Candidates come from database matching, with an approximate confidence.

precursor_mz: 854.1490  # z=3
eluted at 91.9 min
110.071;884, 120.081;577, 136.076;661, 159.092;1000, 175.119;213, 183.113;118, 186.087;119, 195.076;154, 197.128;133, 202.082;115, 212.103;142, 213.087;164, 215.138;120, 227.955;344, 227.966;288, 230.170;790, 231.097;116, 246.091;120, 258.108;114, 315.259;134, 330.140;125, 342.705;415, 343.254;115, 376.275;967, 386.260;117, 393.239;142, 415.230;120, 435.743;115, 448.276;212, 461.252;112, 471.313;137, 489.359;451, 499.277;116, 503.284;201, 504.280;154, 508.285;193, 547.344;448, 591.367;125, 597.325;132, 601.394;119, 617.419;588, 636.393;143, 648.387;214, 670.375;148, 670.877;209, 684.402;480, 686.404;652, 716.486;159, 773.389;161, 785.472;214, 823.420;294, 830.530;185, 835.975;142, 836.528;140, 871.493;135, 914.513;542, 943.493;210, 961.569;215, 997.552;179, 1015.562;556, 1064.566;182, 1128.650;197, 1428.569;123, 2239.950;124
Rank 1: [+229.1629]-LQSQVETLQTEIMNVQIK[+229.1629]
Certainty: 99%
Modified residues: a TMT 6/10/11-plex tag on the N-terminus and a TMT 6/10/11-plex tag on K18 | Elemental formula: C106[13C]8H196N26[15N]2O35S | Calculated monoisotopic mass: 2559.4348 Da | Precursor mass error: -3.7 ppm | Intensity explained: 36% | Cleavages seen: 13 of 17 | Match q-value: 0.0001 | Residues whose order the peaks leave open: S3-Q4, Q9-I12
Fragment annotation:
110.071;884 ?, 120.081;577 ?, 136.076;661 ?, 159.092;1000 ?, 175.119;213 ?, 183.113;118 ?, 186.087;119 ?, 195.076;154 ?, 197.128;133 ?, 202.082;115 ?, 212.103;142 ?, 213.087;164 ?, 215.138;120 ?, 227.955;344 ?, 227.966;288 ?, 230.170;790 intact tag, 231.097;116 ?, 246.091;120 ?, 258.108;114 ?, 315.259;134 a1, 330.140;125 ?, 342.705;415 ?, 343.254;115 b1, 376.275;967 y1, 386.260;117 ?, 393.239;142 ?, 415.230;120 ?, 435.743;115 ?, 448.276;212 ?, 461.252;112 ?, 471.313;137 b2, 489.359;451 y2, 499.277;116 ?, 503.284;201 ?, 504.280;154 ?, 508.285;193 ?, 547.344;448 ?, 591.367;125 ?, 597.325;132 ?, 601.394;119 ?, 617.419;588 y3, 636.393;143 ?, 648.387;214 ?, 670.375;148 ?, 670.877;209 ?, 684.402;480 ?, 686.404;652 b4, 716.486;159 y4, 773.389;161 ?, 785.472;214 b5, 823.420;294 ?, 830.530;185 y5, 835.975;142 ?, 836.528;140 ?, 871.493;135 ?, 914.513;542 b6, 943.493;210 ?, 961.569;215 y6, 997.552;179 b7-H2O, 1015.562;556 b7, 1064.566;182 ?, 1128.650;197 b8, 1428.569;123 ?, 2239.950;124 ?

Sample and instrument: The sample analysed here came from Drosophila melanogaster. Sample conditions: material: embryos; time: 18-24 h after egg laying; extract: anti-HA immunoprecipitation; mixed conditions: BRWD3-HA IP and Oregon-R control IP, 3 replicates each. Protein digestion was performed with trypsin. The peptide ions were fragmented by HCD; the mass spectrometer was Orbitrap Fusion.